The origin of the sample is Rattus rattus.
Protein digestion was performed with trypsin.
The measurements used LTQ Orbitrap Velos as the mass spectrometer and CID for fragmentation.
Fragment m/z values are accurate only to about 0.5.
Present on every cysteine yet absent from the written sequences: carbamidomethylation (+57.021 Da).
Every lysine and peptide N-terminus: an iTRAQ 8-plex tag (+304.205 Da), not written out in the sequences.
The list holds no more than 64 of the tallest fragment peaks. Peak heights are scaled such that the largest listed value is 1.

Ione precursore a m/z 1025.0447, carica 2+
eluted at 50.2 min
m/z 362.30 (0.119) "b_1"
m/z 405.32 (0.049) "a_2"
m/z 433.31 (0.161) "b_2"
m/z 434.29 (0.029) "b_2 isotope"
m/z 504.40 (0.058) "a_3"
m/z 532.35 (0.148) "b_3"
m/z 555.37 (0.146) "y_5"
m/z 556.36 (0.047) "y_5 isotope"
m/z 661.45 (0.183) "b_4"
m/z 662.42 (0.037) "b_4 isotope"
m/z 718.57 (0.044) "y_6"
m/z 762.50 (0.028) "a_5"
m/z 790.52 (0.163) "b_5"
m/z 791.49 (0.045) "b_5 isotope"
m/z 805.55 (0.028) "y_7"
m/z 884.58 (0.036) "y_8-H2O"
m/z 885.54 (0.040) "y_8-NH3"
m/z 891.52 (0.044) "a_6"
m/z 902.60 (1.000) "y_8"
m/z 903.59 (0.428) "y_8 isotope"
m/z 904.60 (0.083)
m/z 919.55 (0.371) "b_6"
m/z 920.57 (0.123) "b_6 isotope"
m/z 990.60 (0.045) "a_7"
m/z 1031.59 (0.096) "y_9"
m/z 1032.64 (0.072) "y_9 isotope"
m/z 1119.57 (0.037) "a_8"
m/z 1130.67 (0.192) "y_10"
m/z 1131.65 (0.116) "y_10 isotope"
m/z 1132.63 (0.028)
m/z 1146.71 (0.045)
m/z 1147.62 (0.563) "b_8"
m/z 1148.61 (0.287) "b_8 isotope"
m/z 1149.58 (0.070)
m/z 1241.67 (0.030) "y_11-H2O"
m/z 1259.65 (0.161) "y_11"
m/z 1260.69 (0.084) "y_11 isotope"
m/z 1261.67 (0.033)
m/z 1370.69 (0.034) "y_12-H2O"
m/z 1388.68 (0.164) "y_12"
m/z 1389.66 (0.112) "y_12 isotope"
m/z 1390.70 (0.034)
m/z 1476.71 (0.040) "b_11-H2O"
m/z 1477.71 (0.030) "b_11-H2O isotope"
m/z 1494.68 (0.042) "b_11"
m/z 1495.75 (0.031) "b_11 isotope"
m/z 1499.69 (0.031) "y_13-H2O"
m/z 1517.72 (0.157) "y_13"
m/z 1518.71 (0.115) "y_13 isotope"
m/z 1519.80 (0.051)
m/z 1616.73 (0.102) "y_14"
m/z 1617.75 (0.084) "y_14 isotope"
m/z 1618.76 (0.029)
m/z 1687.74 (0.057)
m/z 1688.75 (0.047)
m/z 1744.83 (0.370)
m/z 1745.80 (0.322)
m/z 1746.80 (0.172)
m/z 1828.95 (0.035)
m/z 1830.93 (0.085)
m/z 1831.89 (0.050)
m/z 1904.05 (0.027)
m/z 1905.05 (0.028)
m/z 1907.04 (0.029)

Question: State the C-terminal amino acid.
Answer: Arginine, written R.

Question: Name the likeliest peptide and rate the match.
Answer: GAVEEEVEPSYPILGR
P(correct): 99%

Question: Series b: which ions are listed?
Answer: b1, b2, b3, b4, b5, b6, b8 and b11.

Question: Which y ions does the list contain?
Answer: y5, y6, y7, y8, y9, y10, y11, y12, y13 and y14.